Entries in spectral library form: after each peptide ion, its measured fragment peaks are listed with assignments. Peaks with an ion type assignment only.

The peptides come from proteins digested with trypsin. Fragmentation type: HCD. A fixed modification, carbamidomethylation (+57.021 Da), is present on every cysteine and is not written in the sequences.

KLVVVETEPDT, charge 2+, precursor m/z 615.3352
  120.065	188 "y1"
  217.081	163 "y2-H2O"
  235.092	80 "y2"
  242.186	27 "b2"
  314.134	482 "y3-H2O"
  323.243	52 "b3-H2O"
  332.144	999 "y3"
  341.258	95 "b3"
  412.326	52 "a4"
  440.321	156 "b4"
  459.207	28 "int(VETE)"
  511.396	58 "a5"
  539.389	220 "b5"
  668.432	148 "b6"
  751.465	58 "b7-H2O"
  769.485	95 "b7"
  870.525	27 "a8"
  880.510	167 "b8-H2O"
  898.521	447 "b8"
  1110.602	54 "b10"
Certainty: firm

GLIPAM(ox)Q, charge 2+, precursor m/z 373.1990
  130.050	204 "y1-NH3"
  141.102	62 "int(PA-CO)"
  143.118	999 "a2"
  147.076	344 "y1"
  169.097	226 "int(PA)"
  171.112	532 "b2"
  183.148	43 "int(IP-CO)"
  199.180	38 "int(LI-CO)"
  211.143	64 "int(IP)"
  219.079	110 "int(AM(ox))"
  227.174	23 "int(LI)"
  230.113	213 "y2-CH4SO"
  276.100	45 "y2-H2O"
  277.084	51 "y2-NH3"
  282.180	39 "int(IPA)"
  284.197	85 "b3"
  294.111	642 "y2"
  301.150	85 "y3-CH4SO"
  316.132	727 "int(PAM(ox))"
  348.122	20 "y3-NH3"
  365.148	146 "y3"
  398.202	508 "y4-CH4SO"
  429.214	84 "int(IPAM(ox))"
  444.190	37 "y4-H2O"
  445.174	89 "y4-NH3"
  452.287	46 "b5"
  462.200	850 "y4"
  511.285	157 "y5-CH4SO"
  575.285	178 "y5"
Certainty: firm

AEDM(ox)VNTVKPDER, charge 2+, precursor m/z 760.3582
  173.092	38 "a2"
  175.119	190 "y1"
  201.088	67 "b2"
  263.070	73 "int(DM(ox))"
  304.161	999 "y2"
  316.114	117 "b3"
  399.152	54 "b4-CH4SO"
  463.149	152 "b4"
  479.751	48 "y8 2+"
  498.224	68 "b5-CH4SO"
  499.219	40 "y4-NH3"
  516.242	606 "y4"
  534.224	88 "a5"
  562.222	61 "b5"
  570.805	93 "y10-CH4SO 2+"
  602.804	96 "y10 2+"
  628.316	72 "y11-CH4SO 2+"
  644.336	339 "y5"
  660.318	119 "y11 2+"
  676.266	22 "b6"
  728.355	792 "prec-CH4SO 2+"
  743.412	162 "y6"
  751.352	93 "prec-H2O 2+"
  777.311	47 "b7"
  812.381	37 "b8-CH4SO"
  844.454	232 "y7"
  858.367	50 "b8-H2O"
  859.353	46 "b8-NH3"
  876.380	19 "b8"
  940.491	21 "y8-H2O"
  941.471	89 "y8-NH3"
  958.496	464 "y8"
  1057.566	136 "y9"
  1216.547	194 "b11"
Certainty: firm